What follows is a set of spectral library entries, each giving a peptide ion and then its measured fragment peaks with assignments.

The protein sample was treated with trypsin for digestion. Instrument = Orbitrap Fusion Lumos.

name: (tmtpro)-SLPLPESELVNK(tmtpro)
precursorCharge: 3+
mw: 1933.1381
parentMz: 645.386
moz: [185.164, 199.071, 199.107, 217.081, 226.822, 227.102, 230.170, 233.179, 243.133, 286.139, 296.123, 301.695, 305.214, 314.134, 330.165, 388.288, 392.247, 397.171, 406.763, 415.181, 418.298, 425.166, 443.176, 451.320, 471.284, 477.336, 487.318, 505.330, 505.793, 528.265, 548.335, 556.259, 564.360, 565.363, 576.329, 602.384, 632.413, 647.407, 664.430, 675.398, 687.471, 714.462, 715.466, 777.513, 906.555, 913.561, 941.561, 993.590, 1010.580, 1028.599, 1139.634, 1157.633]
height: [23, 20, 47, 32, 118, 150, 23, 15, 15, 15, 214, 50, 48, 92, 28, 49, 72, 40, 55, 32, 13, 169, 100, 182, 23, 17, 33, 320, 21, 20, 41, 30, 23, 495, 30, 49, 10, 18, 258, 13, 130, 52, 999, 62, 10, 13, 60, 22, 17, 13, 13, 60]
ann: [null, "internal ES-H2O", "internal PE-CO", "internal ES", null, "internal PE", null, null, "internal EL", null, "internal PES-H2O", null, "cleaved tag", "internal PES", "internal SEL", null, "b1", null, null, null, null, null, "internal PESE", "y1", null, "a2", "b2-H2O", "b2", null, null, "y2-NH3", "internal PESEL", null, "y2", null, "b3", null, "y3-NH3", "y3", null, "a4", null, "b4", "y4", "y5", "a6", "b6", "y6", "b7-H2O", "b7", "b8-H2O", "b8"]
Match confidence: 99%

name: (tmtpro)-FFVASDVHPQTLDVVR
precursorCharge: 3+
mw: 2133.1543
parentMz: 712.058
moz: [110.071, 159.091, 175.119, 220.108, 226.118, 226.817, 237.134, 278.182, 305.214, 323.224, 327.166, 349.713, 359.713, 373.255, 385.232, 416.257, 418.299, 424.287, 451.320, 452.283, 455.755, 464.265, 488.281, 490.294, 523.790, 532.794, 552.367, 555.276, 555.357, 575.384, 582.329, 599.350, 601.366, 603.378, 604.323, 619.341, 667.393, 698.419, 702.413, 768.910, 769.459, 813.446, 830.466, 831.482, 837.441, 856.488, 881.456, 881.959, 888.510, 910.507, 927.523, 930.471, 971.514, 987.573, 1042.588, 1064.584, 1070.583, 1163.653, 1191.584, 1365.710, 1366.713, 1436.747, 1437.748, 1536.819]
height: [380, 55, 96, 31, 43, 70, 74, 60, 41, 46, 33, 27, 102, 182, 48, 37, 38, 27, 56, 107, 30, 81, 43, 106, 55, 49, 56, 52, 70, 26, 30, 182, 35, 129, 36, 27, 40, 217, 136, 50, 78, 42, 100, 110, 38, 36, 47, 68, 93, 32, 999, 27, 505, 42, 45, 87, 214, 37, 38, 28, 40, 48, 63, 29]
ann: ["immonium H", null, "y1", null, "internal PQ", null, "internal VH", null, "cleaved tag", null, "internal PQT", null, null, "y3", null, null, null, "a1", null, "b1", "y8-NH3 2+", "y8 2+", "y4", null, "y9-H2O 2+", "y9 2+", null, "internal PQTLD", null, null, "y10 2+", "b2", "y5", null, "b8 2+", null, null, "b3", "y6", null, "b4", "y7-NH3", "y7", null, null, "b5", "b13 2+", "b13 2+ iso1", null, null, "y8", null, "b6", null, "a7", "y9", "b7", "y10", null, "y12", "y12 iso1", "y13", "y13 iso1", null]
Match confidence: 99%

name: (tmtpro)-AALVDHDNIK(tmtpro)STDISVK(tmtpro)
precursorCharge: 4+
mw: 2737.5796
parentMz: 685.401
moz: [110.071, 225.098, 226.822, 230.170, 233.179, 253.093, 294.190, 305.214, 348.256, 367.137, 368.119, 376.251, 388.288, 442.269, 447.289, 451.319, 456.266, 461.303, 477.789, 480.291, 513.780, 550.387, 556.803, 560.372, 562.665, 570.801, 613.348, 627.343, 637.419, 658.028, 659.440, 663.700, 701.729, 724.403, 736.415, 743.460, 750.502, 774.467, 855.489, 857.022, 860.156, 861.156, 865.530, 914.539, 916.481, 963.539, 966.578, 983.065, 995.051, 1026.551, 1040.578, 1053.609, 1078.561, 1177.148, 1203.654, 1208.689, 1209.664, 1212.669, 1253.680, 1325.774, 1328.782, 1555.909, 1670.928, 1832.959]
height: [434, 41, 332, 240, 106, 153, 103, 207, 41, 47, 56, 211, 232, 124, 342, 906, 292, 101, 75, 46, 863, 383, 147, 600, 372, 824, 259, 207, 812, 195, 335, 650, 133, 148, 139, 423, 439, 999, 144, 268, 235, 353, 236, 267, 168, 97, 117, 83, 110, 69, 60, 236, 89, 46, 76, 88, 110, 201, 61, 59, 97, 63, 52, 43]
ann: ["immonium H", "internal DH-CO", null, null, null, "internal DH", null, "cleaved tag", "a1", "internal HDN", "internal DHD", "b1", null, null, "b2", "y1", "b6 2+", null, null, null, "b7 2+", "y2", null, "b3", "b10 3+", "b8 2+", null, "b9 2+", "y3", null, "b4", "b13 3+", null, null, "internal K(tmtpro)STD", "y8 2+", "y4", "b5", null, "y10 2+", null, null, "y5", "y11 2+", null, null, "y6", "y12 2+", "b13 2+", "b7", "y13 2+", "y7", null, null, null, null, null, null, "b9", null, null, null, null, null]
Match confidence: 99%

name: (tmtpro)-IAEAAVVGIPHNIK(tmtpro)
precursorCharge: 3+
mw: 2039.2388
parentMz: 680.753
moz: [110.071, 166.061, 207.124, 226.822, 230.169, 233.179, 235.119, 252.108, 255.144, 256.164, 305.214, 345.212, 349.161, 365.192, 380.730, 388.285, 390.305, 393.185, 408.256, 413.249, 418.298, 430.263, 451.320, 456.783, 508.307, 521.313, 542.334, 564.404, 574.386, 590.382, 618.379, 661.423, 678.447, 689.415, 732.451, 738.922, 739.430, 751.422, 752.424, 753.416, 755.428, 760.452, 815.504, 825.479, 826.474, 831.530, 859.520, 894.542, 895.524, 912.558, 940.057, 940.559, 942.563, 958.588, 1014.598, 1015.610, 1082.662, 1100.696, 1128.696, 1181.721, 1182.728, 1717.940, 1718.972, 1720.952]
height: [57, 93, 89, 228, 32, 41, 428, 40, 25, 31, 66, 141, 158, 22, 300, 24, 53, 40, 377, 189, 203, 215, 502, 578, 53, 18, 28, 296, 23, 22, 239, 56, 728, 372, 38, 32, 51, 73, 78, 31, 69, 999, 204, 23, 65, 44, 619, 25, 37, 693, 50, 103, 61, 216, 19, 608, 67, 52, 127, 25, 25, 17, 22, 24]
ann: ["immonium H", null, "internal PH-CO", null, null, null, "internal PH", "internal HN", null, "internal VVG", "cleaved tag", null, "internal PHN", "internal HNI", null, null, "a1", null, "y4 2+", null, "b1", null, "y1", "y5 2+", null, null, null, "y2", null, "a3", "b3", "y3-NH3", "y3", "b4", null, "b12 2+", "b12 2+ iso1", null, null, null, null, "b5", "y4", null, null, "a6", "b6", null, "y5-NH3", "y5", null, null, null, "b7", null, "b8", "y7", "a9", "b9", null, null, null, null, null]
Match confidence: 99%